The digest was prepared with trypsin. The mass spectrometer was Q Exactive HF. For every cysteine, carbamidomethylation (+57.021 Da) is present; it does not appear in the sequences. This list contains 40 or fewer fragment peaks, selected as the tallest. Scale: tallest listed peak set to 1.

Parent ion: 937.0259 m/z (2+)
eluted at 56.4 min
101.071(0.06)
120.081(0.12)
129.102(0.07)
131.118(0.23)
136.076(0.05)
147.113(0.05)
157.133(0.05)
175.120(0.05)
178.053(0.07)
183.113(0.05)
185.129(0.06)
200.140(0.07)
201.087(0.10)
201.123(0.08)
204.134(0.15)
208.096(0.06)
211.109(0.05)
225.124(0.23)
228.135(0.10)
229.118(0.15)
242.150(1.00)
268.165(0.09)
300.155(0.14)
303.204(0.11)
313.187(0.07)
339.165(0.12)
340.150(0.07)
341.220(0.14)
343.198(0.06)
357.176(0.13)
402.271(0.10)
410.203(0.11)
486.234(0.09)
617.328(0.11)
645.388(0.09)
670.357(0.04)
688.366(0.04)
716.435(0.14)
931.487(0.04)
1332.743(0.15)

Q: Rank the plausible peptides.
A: IQVEAPTGTFIASGVVVGK (confidence 99%)

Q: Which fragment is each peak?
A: 101.071: imm. Q; 120.081: imm. F; 129.102: y1-H2O; 147.113: y1; 157.133: int IA-CO; 185.129: int IA; 200.140: int QV-CO; 201.087: int EA; 201.123: int VE-CO; 204.134: y2; 211.109: int VE-H2O; 225.124: b2-NH3; 228.135: int QV; 229.118: int VE; 242.150: b2; 300.155: int VEA; 303.204: y3; 339.165: int QVE-H2O; 341.220: b3; 343.198: int SGVV; 357.176: int QVE; 402.271: y4; 617.328: int PTGTFI; 645.388: y7; 716.435: y8; 1332.743: y14

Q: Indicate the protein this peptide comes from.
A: Glutamyl endopeptidase (sspA, P0C1U8, Staphylococcus aureus), residues 93 to 111.

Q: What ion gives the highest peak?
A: The signal at m/z 242.150 corresponds to b2, namely the first 2 residues (IQ), charge 1+.

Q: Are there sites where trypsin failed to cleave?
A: No missed sites.

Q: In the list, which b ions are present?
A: b2 and b3.